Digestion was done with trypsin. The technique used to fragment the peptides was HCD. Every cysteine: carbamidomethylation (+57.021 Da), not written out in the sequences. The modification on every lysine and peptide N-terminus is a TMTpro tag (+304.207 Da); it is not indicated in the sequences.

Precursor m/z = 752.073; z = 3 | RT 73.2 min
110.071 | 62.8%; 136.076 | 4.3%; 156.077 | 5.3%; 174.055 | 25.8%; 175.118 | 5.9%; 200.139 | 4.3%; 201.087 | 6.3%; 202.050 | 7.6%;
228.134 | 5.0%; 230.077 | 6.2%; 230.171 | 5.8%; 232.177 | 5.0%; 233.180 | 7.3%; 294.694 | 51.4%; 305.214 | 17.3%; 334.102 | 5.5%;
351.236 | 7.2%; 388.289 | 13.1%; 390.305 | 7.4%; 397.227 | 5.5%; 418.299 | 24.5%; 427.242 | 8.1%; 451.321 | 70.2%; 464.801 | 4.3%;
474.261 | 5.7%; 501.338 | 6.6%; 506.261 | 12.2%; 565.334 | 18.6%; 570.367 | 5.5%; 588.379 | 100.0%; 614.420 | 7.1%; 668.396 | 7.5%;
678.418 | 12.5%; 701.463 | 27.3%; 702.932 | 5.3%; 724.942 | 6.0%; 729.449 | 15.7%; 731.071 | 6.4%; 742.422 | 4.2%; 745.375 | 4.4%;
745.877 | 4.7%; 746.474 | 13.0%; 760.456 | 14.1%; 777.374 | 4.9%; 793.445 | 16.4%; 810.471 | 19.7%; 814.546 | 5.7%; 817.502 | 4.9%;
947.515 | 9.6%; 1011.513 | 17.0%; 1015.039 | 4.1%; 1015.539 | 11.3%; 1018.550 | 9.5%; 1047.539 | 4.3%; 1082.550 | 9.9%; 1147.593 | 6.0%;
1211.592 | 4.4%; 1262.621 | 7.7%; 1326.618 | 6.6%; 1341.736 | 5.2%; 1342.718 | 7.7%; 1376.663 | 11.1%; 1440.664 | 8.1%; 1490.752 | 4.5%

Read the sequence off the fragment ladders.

Precursor m/z = 752.073, charge = 3+, neutral mass = 2253.197 Da.

y series, C-terminal residue first, counted from water plus a proton (19.018):
y1 451.321: +432.303 = K(+304.21)
y2 588.379: +137.058 = H
y3 701.463: +113.084 = L/I
y4 814.546: +113.083 = L/I
Last y -> MH+ (whole peptide): 1439.66 = an unassigned stretch

b fragments, read from the N-terminus, starting with one proton (1.007):
b1 418.299: +417.292 = L/I with the terminal +304.21
b2 565.334: +147.035 = M(+15.99)
b3 678.418: +113.084 = L/I
b4 793.445: +115.027 = D
b ion 1011.513: +218.068 = a gap (could be A + M(+15.99), or M + S, in either order)
b ion 1082.550: +71.037 = A
b ion 1211.592: +129.042 = E
b ion 1326.618: +115.026 = D
b ion 1440.664: +114.046 = N

Result: LM[+15.9949]LD<gap 218.068>AEDNLLHK, incomplete where a mass is shown. L stands for leucine or isoleucine, which have the same mass.

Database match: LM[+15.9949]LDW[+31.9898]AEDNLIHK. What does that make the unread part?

Gap 218.068 -> W[+31.9898] (218.069)
Peptide mass: 2253.196 Da (calculated).

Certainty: high
Annotated peaks: 451.321 y1, 588.379 y2, 294.694 y2^2, 701.463 y3, 351.236 y3^2, 814.546 y4, 464.801 y5^2, 418.299 b1, 565.334 b2, 678.418 b3, 793.445 b4, 1011.513 b5, 1082.550 b6, 1211.592 b7, 1326.618 b8, 1440.664 b9, 570.367 y2-H2O, 501.338 b2-CH4SO, 614.420 b3-CH4SO, 729.449 b4-CH4SO, 947.515 b5-CH4SO, 1018.550 b6-CH4SO, 1147.593 b7-CH4SO, 1262.621 b8-CH4SO, 1376.663 b9-CH4SO, 390.305 a1, 200.139 int NL-CO, 201.087 int AE, 228.134 int NL, 230.077 int DN, 334.102 int DW[+31.9898], 110.071 imm. H, 305.214 intact tag